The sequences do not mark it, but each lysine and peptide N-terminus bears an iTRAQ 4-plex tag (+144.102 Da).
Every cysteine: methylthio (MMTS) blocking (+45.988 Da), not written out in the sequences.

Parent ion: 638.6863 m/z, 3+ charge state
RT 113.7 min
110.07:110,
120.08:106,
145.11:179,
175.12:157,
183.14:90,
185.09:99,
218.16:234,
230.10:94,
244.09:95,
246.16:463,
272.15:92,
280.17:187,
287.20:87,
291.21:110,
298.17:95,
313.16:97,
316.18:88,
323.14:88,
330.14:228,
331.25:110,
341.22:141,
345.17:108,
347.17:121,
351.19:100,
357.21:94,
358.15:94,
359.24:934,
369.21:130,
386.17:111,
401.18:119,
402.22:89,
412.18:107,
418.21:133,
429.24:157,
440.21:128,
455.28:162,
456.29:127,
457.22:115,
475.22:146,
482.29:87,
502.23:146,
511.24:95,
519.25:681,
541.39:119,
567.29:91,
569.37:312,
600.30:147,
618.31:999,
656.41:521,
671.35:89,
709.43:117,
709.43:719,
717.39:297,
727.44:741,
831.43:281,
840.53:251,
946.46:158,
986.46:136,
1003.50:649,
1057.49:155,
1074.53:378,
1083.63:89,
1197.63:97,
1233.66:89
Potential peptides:
  TIPLSALAGDNVVTAGDR [99%]
Modifications: only the fixed ones | Molecular formula: C79[13C]3H140N23[15N]O28 | Theoretical neutral mass: 1913.0340 Da | Precursor error: +1.6 ppm | Matched intensity: 66% | Bonds covered: 14 of 17 | Observed mass: 1913.037 Da | Order taken from the database: A8-G9, A15-D17
Peak annotations:
y6: 618.31
b2: 359.24
b6: 727.44
b6-H2O: 709.43
y5: 519.25
b5: 656.41
b1: 246.16
y11: 1074.53
b4: 569.37
y7: 717.39
y8: 831.43
b7: 840.53
a1: 218.16
y3-NH3: 330.14
y9: 946.46
y1: 175.12
y11-NH3: 1057.49
y6-H2O: 600.30
y5-NH3: 502.23
y10-NH3: 986.46
y4: 418.21
int. PLSA: 369.21
b3: 456.29
a4: 541.39
y4-NH3: 401.18
a2: 331.25
int. AGD: 244.09
b10: 1083.63

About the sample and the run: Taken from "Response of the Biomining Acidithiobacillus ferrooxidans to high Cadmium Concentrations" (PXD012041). Sample species: Acidithiobacillus ferrooxidans ATCC 53993. Sample details: strain: ATCC 53993; material: cells; itraq mix: control (114), adapted to 100 mM CdSO4 (115), 60 min shock in 75 mM CdSO4 (116). The enzyme used for digestion was trypsin. MS instrument: TripleTOF 5600.